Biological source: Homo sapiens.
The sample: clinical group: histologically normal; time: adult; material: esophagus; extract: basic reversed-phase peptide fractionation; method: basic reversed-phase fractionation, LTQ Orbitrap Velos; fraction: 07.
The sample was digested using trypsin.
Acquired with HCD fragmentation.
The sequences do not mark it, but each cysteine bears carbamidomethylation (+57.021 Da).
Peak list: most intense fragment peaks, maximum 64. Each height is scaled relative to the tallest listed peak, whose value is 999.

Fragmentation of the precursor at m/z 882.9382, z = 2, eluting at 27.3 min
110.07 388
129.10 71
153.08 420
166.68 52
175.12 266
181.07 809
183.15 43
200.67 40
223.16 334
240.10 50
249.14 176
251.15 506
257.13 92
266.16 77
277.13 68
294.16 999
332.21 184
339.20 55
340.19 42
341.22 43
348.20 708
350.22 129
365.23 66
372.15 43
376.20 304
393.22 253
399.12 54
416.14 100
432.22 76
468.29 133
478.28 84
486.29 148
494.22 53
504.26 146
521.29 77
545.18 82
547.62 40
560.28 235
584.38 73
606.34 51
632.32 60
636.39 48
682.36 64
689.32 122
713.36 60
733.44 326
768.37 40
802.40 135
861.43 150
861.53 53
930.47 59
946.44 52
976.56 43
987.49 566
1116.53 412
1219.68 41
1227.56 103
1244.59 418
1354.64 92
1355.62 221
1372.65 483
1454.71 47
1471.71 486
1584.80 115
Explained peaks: 175.12 y1 +R, 432.22 y3 +QE, 560.28 y4 +Q, 689.32 y5 +E, 802.40 y6 +L, 930.47 y7 +Q, 987.49 y8 +G, 1116.53 y9 +E, 1244.59 y10 +Q, 1372.65 y11 +Q, 1471.71 y12 +V, 1584.80 y13 +L, 181.07 b1 +[Carbamyl]-H, 294.16 b2 +L, 393.22 b3 +V, 521.29 b4 +Q, 1227.56 y10-NH3, 1354.64 y11-H2O, 1355.62 y11-NH3, 504.26 b4-NH3, 632.32 b5-NH3, 946.44 b8-NH3, 153.08 a1, 266.16 a2, 365.23 a3, 257.13 internal QQ, 341.22 internal LVQ, 110.07 immonium H
Peptide matches:
1. [Carbamyl]-HLVQQEGQLEQQER (0.99)
PTMs: carbamylation on the N-terminus
Error: +3.8 ppm
Share of listed intensity explained: 62%
Backbone bonds with an ion: 12 of 13
Source protein: Involucrin (IVL, P07476)
Protein positions: 405-418
Species: Homo sapiens